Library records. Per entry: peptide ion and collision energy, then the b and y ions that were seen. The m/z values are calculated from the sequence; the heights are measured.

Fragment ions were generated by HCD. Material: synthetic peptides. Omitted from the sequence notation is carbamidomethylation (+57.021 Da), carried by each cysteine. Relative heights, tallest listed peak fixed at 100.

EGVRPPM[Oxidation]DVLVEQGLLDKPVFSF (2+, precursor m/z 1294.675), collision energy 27
442.241	32	b4
596.308	100	y5
724.403	79	y6
762.380	21	b14++
818.922	12	b15++
839.430	31	y7
875.464	12	b16++
898.409	60	b8
932.977	12	b17++
997.025	31	b18++
1045.551	18	b19++
1095.085	48	b20++
1110.561	24	b10
1122.619	22	y10
1168.620	40	b21++
1209.630	44	b11
1212.136	33	b22++
1230.154	25	y22++
1250.678	16	y11
1338.672	32	b12
1379.721	15	y12
1466.731	23	b13
1636.836	21	b15
1690.941	27	y15
1864.947	21	b17
1993.042	15	b18

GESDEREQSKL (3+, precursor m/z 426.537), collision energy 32
132.102	15	y1
187.071	56	b2
260.197	19	y2
347.229	12	y3
445.241	53	y7++
502.754	21	y8++
546.270	100	y9++

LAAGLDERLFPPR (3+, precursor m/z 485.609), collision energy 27
175.119	1	y1
185.128	14	b2
256.166	1	b3
313.187	1	b4
369.224	2	y3
393.243	2	y6++
457.764	15	y7++
515.277	4	y8++
516.293	1	y4
571.819	3	y9++
600.330	22	y10++
629.377	1	y5
635.849	100	y11++
671.367	50	y12++

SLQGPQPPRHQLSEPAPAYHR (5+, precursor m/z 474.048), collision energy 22
175.119	3	y1
201.123	41	b2
238.124	1	y3++
271.145	1	y7+++
312.178	3	y2
322.169	100	y5++
329.182	10	b3
386.203	4	b4
406.214	21	y7++
423.551	2	y11+++
469.237	2	y12+++
475.241	18	y3
514.251	6	y9++
519.271	4	b14+++
546.278	13	y4
551.622	2	b15+++
553.622	3	y14+++
570.793	2	y10++
575.301	2	b16+++
585.973	47	y15+++
613.823	2	b11++
628.659	2	y16+++
643.331	65	y5
661.010	5	y17+++
714.368	2	y6
811.421	7	y7

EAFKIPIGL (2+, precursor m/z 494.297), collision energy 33
132.102	62	y1
189.123	100	y2
201.087	14	b2
302.207	6	y3
343.697	2	b6++
348.155	4	b3
399.260	59	y4
476.250	4	b4
512.344	12	y5
589.334	19	b5
640.439	8	y6
686.387	11	b6
787.508	10	y7
799.471	6	b7
856.493	2	b8
858.545	1	y8

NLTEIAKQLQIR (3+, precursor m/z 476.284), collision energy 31
175.119	10	y1
208.634	1	y3++
228.134	16	b2
288.203	7	y2
329.182	2	b3
393.253	13	y6++
416.262	16	y3
428.772	26	y7++
458.225	1	b4
485.314	35	y8++
529.346	26	y4
549.835	26	y9++
570.325	1	b10++
571.309	1	b5
600.359	100	y10++
642.346	1	b6
656.901	11	y11++
657.404	49	y5
785.499	23	y6
856.536	30	y7
969.620	9	y8
1098.663	1	y9

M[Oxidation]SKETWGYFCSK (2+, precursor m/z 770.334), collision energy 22
147.113	3	y1
234.145	9	y2
235.075	10	b2
363.170	9	b3
394.175	15	y3
492.212	11	b4
541.244	16	y4
593.260	9	b5
653.300	23	y10++
704.307	5	y5
761.329	100	y6
779.339	12	b6
947.408	18	y7
999.424	6	b8
1048.456	22	y8
1146.492	10	b9
1177.498	28	y9
1305.593	7	y10
1306.523	7	b10
1393.555	5	b11

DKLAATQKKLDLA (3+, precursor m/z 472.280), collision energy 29
203.139	11	y2
244.129	18	b2
300.671	2	b6++
344.224	1	y6++
357.213	13	b3
408.253	1	y7++
431.250	4	y4
458.777	9	y8++
492.795	3	b9++
494.295	12	y9++
499.287	12	b5
529.814	41	y10++
549.338	10	b10++
559.345	8	y5
586.356	100	y11++
600.335	3	b6
606.851	22	b11++
650.403	3	y12++
663.393	14	b12++
687.440	10	y6
728.394	2	b7
815.499	3	y7
856.489	4	b8
916.546	3	y8
987.583	2	y9

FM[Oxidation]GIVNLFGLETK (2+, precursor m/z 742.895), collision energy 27
147.113	11	y1
248.160	17	y2
295.111	61	b2
352.133	35	b3
377.203	13	y3
465.217	31	b4
490.287	5	y4
547.309	31	y5
564.285	10	b5
669.360	13	y12++
678.328	5	b6
694.377	38	y6
791.412	9	b7
807.461	17	y7
921.504	59	y8
938.480	4	b8
1020.572	100	y9
1133.656	9	y10
1190.678	96	y11

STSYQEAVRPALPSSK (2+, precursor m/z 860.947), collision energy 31
147.113	9	y1
189.087	7	b2
234.145	18	y2
276.119	5	b3
321.177	6	y3
418.230	100	y4
439.182	3	b4
511.749	1	b9++
513.309	1	y10++
531.314	9	y5
567.241	3	b5
577.830	1	y11++
641.859	11	y12++
652.336	1	b12++
696.284	4	b6
699.404	26	y7
723.391	20	y13++
766.907	33	y14++
817.431	9	y15++
855.505	32	y8
866.389	3	b8
954.573	16	y9
1022.490	25	b9
1025.610	25	y10
1154.653	28	y11
1190.580	8	b11
1282.711	18	y12
1303.664	72	b12
1445.775	5	y13
1487.749	7	b14
1532.807	4	y14
1574.781	4	b15

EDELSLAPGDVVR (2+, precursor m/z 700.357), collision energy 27
175.119	2	y1
245.077	10	b2
274.187	1	y2
321.682	1	y6++
373.256	3	y3
374.119	22	b3
487.203	5	b4
488.283	1	y4
545.304	2	y5
574.235	6	b5
578.322	1	y11++
642.357	100	y6
687.320	3	b6
713.394	65	y7
758.357	6	b7
826.478	31	y8
913.510	54	y9
1026.594	11	y10
1155.637	1	y11

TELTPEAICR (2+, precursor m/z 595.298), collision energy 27
175.119	1	y1
231.098	36	b2
335.150	2	y2
344.182	18	b3
373.187	27	y6++
423.711	6	y7++
445.229	18	b4
448.234	2	y3
519.271	5	y4
648.313	3	y5
745.366	100	y6
846.414	23	y7
959.498	23	y8

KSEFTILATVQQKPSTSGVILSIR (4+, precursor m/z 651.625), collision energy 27
175.119	11	y1
244.663	4	y4++
288.203	8	y2
301.205	23	y5++
375.235	59	y3
410.234	11	b7++
445.753	10	b8++
488.319	100	y4
496.277	9	b9++
545.811	3	b10++
593.293	12	b5
595.679	7	y17+++
601.403	82	y5
629.380	15	y12++
635.342	7	b18+++
693.409	18	y13++
700.472	6	y6
706.377	54	b6
757.438	40	y14++
806.973	20	y15++
819.461	31	b7
844.525	8	y8
857.497	22	y16++
880.483	7	b16++
890.498	29	b8
893.015	17	y17++
952.510	42	b18++
991.546	18	b9
1002.044	47	b19++
1058.586	13	b20++
1090.614	6	b10
1129.658	14	y11